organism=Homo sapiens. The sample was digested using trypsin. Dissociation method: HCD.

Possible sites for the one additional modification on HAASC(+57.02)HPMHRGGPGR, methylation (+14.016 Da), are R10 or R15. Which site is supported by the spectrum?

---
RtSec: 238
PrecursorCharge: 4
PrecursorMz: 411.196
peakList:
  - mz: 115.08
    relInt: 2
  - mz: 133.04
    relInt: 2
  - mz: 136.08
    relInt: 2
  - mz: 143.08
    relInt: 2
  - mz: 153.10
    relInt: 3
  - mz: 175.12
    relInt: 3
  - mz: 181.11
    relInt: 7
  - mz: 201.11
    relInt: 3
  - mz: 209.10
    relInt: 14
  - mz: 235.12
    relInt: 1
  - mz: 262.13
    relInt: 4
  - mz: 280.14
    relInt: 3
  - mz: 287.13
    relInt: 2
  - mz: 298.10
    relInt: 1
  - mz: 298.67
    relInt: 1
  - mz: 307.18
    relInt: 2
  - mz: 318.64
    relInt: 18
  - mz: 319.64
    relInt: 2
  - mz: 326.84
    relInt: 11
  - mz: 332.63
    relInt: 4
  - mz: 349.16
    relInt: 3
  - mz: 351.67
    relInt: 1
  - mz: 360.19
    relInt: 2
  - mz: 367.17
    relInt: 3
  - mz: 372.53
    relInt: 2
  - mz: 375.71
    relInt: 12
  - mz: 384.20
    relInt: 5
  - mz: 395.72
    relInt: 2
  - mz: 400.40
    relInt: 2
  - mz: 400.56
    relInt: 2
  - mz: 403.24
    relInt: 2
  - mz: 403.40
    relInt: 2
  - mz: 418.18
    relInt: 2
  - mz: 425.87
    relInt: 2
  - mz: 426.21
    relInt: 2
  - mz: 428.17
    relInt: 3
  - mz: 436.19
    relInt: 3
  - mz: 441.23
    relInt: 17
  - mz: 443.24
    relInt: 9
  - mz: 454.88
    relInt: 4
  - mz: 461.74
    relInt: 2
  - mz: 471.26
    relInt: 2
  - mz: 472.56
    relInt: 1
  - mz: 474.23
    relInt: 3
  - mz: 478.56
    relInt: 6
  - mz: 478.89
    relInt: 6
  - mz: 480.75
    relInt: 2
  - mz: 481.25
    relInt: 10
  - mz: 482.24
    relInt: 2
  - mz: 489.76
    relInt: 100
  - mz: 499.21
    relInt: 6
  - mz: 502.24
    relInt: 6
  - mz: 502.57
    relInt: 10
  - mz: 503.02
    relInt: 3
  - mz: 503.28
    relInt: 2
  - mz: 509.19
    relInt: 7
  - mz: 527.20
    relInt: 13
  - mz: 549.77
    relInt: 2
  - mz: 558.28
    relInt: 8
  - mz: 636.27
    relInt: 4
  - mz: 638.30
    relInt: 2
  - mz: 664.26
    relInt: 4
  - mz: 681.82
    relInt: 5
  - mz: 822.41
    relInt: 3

Take y(1) at 175.12 and y(5) at 443.24: this evidence fits R10 and not R15. Modified at R10: HAASC(+57.02)HPMHR(+14.02)GGPGR.

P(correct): 99%
Marked peaks: 489.76: y(9)++ | 441.23: y(8)++ | 209.10: b(2) | 527.20: b(5) | 375.71: y(7)++ | 326.84: y(9)+++ | 481.25: y(9)-NH3++ | 502.57: y(14)+++ 13C | 443.24: y(5) | 558.28: y(10)++ | 509.19: b(5)-H2O | 181.11: a(2) | 502.24: y(14)+++ | 499.21: a(5) | 478.89: y(13)+++ 13C | 478.56: y(13)+++ | 681.82: y(12)++ | 636.27: a(6) | 332.63: b(6)++ | 262.13: b(3)-H2O | 454.88: y(12)+++ | 664.26: b(6) | 280.14: b(3) | 175.12: y(1) | 349.16: b(4)-H2O | 367.17: b(4) | 638.30: y(11)++ | 426.21: y(5)-NH3 | 372.53: y(10)+++ | 549.77: y(10)-NH3++ | 307.18: y(6)++ | 425.87: y(11)+++ | 298.67: y(6)-NH3++ | 298.10: C(+57.02)H internal